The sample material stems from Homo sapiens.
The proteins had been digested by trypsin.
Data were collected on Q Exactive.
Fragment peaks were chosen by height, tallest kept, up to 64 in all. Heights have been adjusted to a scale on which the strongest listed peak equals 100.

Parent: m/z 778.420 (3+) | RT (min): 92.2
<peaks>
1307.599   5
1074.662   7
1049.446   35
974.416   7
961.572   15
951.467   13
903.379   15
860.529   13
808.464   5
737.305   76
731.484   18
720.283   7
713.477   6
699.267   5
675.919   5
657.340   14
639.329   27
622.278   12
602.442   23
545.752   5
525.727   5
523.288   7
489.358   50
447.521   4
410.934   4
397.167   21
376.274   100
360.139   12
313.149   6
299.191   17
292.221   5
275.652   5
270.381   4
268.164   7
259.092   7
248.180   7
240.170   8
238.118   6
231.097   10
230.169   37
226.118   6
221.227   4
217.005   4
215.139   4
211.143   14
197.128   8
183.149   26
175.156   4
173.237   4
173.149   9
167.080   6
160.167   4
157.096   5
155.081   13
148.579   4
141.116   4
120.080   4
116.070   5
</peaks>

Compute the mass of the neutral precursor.
Using (m/z − 1.00728) × 3, the mass is 2332.238 Da.

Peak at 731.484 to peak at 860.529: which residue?
For a gap of 129.045, the match is glutamate (E), with residue mass 129.043.

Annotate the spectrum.
155.081 is GP internal, 183.149 is PL-CO internal, 197.128 is LT-H2O internal, 211.143 is PL internal, 215.139 is LT internal, 226.118 is PQ internal, 230.169 is intact tag, 231.097 is TE internal, 259.092 is EE internal, 268.164 is GPL internal, 313.149 is PSAG internal, 360.139 is TEE internal, 376.274 is y1, 397.167 is b1, 489.358 is y2, 523.288 is PSAGPL internal, 602.442 is y3, 622.278 is b3, 639.329 is b4-H3PO4, 713.477 is y4-H2O, 720.283 is b4-NH3, 731.484 is y4, 737.305 is b4, 860.529 is y5, 903.379 is b6-H2O, 951.467 is b8-H3PO4, 961.572 is y6, 974.416 is b7-H2O, 1049.446 is b8, 1074.662 is y7

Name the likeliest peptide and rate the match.
(+229.16)-S(+79.97)PQDPSAGPLLTEELIK(+229.16)
Assignment confidence: 0.99
Could also be: none found

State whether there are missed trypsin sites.
No.

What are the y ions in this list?
y1, y2, y3, y4, y5, y6 and y7.